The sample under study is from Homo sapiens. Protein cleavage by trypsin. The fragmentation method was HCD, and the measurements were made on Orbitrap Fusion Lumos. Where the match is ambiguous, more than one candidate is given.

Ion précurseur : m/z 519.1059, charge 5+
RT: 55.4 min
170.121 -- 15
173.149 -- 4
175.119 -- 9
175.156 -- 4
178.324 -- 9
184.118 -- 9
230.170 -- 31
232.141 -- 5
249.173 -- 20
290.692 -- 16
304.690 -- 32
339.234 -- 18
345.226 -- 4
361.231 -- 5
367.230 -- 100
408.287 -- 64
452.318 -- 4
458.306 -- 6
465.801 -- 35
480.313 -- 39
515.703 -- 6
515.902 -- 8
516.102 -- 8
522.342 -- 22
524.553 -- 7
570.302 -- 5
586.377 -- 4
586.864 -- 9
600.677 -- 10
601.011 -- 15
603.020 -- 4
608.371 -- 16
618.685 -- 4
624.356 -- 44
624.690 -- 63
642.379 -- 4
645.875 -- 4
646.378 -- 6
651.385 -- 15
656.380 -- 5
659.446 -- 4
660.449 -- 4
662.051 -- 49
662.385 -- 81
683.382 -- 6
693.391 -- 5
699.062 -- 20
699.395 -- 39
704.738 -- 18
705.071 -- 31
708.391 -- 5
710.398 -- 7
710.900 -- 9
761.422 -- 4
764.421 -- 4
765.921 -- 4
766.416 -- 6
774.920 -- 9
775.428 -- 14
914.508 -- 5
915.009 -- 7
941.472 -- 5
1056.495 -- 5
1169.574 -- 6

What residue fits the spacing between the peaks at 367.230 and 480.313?
Delta = 113.083; match: leucine or isoleucine (L/I) (residue mass 113.084).

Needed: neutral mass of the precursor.
2590.493 Da [(m/z − 1.00728) × 5].

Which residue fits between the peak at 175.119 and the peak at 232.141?
With a residue mass of 57.021, glycine (G) matches the gap of 57.022.

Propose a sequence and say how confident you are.
1) (tmt)-HLQLAIRNDEELN(deam)K(tmt)LLGR - 0.99

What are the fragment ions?
175.119 = y1 | 184.118 = b1++ | 230.170 = tag ion | 232.141 = y2 | 304.690 = b3++ | 339.234 = a1 | 345.226 = y3 | 361.231 = b4++ | 367.230 = b1 | 408.287 = y5++ | 452.318 = a2 | 458.306 = y4 | 465.801 = y6++ | 480.313 = b2 | 515.703 = precursor-NH3^5 | 515.902 = precursor-NH3^5 M+1 | 516.102 = precursor-NH3^5 M+2 | 522.342 = y7++ | 586.377 = LN(deam)K(tmt) internal | 586.864 = y8++ | 600.677 = y13+++ | 601.011 = y13+++ M+1 | 608.371 = b3 | 624.356 = y14+++ | 624.690 = y14+++ M+1 | 642.379 = y9-H2O++ | 645.875 = b9++ | 646.378 = b9++ M+1 | 651.385 = y9++ | 662.051 = y15+++ | 662.385 = y15+++ M+1 | 704.738 = y16+++ | 705.071 = y16+++ M+1 | 710.398 = b10++ | 710.900 = b10++ M+1 | 765.921 = y11++ | 766.416 = y11++ M+1 | 774.920 = b11++ | 775.428 = b11++ M+1

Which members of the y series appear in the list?
y1, y2, y3, y4, y5, y6, y7, y8, y9, y11, y13, y14, y15 and y16.

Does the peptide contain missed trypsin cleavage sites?
2 in total, after R7 and K14.